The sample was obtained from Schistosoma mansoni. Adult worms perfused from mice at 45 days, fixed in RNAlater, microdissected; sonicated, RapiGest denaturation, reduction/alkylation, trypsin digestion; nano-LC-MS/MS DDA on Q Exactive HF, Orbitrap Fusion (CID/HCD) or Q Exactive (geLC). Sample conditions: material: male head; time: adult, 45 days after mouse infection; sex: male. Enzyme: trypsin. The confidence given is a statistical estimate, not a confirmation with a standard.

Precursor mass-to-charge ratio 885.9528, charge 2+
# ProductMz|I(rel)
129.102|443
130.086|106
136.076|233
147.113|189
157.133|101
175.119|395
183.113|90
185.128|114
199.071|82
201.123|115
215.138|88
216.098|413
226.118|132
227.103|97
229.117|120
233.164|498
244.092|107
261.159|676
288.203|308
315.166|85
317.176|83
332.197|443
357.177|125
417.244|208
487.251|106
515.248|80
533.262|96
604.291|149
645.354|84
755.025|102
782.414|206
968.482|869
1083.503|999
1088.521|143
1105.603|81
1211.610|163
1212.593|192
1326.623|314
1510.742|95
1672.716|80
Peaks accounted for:
  175.12 y1 +R
  288.20 y2 +I
  417.24 y3 +E
  645.35 y5 +LD
  782.41 y6 +H
  968.48 y8 +GE
  1083.50 y9 +N(+0.98)
  1211.61 y10 +K
  1326.62 y11 +D
  1510.74 y13 +AI
  261.16 b2 +FL
  332.20 b3 +A
  515.25 y4-NH3
  233.16 a2
  157.13 internal-LA-CO
  185.13 internal-LA
  201.12 internal-ID-CO
  229.12 internal-ID
Top candidate: FLAIDKN(+0.98)GEHLDEIR, near certain
Error: -2.1 ppm
Intensity explained: 64%
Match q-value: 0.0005
Protein: EF-hand domain-containing protein (A0A5K4FCA5)
Taxon: Schistosoma mansoni
Neutral mass: 1769.891 Da